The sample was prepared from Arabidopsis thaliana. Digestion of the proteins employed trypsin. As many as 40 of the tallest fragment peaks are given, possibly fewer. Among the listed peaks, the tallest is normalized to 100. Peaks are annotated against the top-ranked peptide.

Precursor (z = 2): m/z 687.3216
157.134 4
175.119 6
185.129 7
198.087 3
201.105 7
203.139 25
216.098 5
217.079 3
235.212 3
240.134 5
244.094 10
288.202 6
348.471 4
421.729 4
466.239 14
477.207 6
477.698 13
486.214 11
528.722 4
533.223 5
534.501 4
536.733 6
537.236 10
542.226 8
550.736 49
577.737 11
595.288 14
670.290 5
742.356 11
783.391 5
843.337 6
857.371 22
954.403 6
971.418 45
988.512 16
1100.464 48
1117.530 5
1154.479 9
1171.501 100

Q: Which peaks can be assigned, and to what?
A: y2 (203.139), b2 (216.098), b4 (466.239), b5 (595.288), b6 (742.356), b7 (857.371), b8 (971.418), b8^2 (486.214), b9 (1100.464), b9^2 (550.736), b10 (1171.501), y2-18 (185.129), b2-18 (198.087), b8-17 (954.403), b8-18^2 (477.207), b8-17^2 (477.698), b9-17^2 (542.226), b10-17 (1154.479), b10-17^2 (577.737), int(NE) (244.094)

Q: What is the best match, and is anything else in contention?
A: TNLHEFDNEALA - high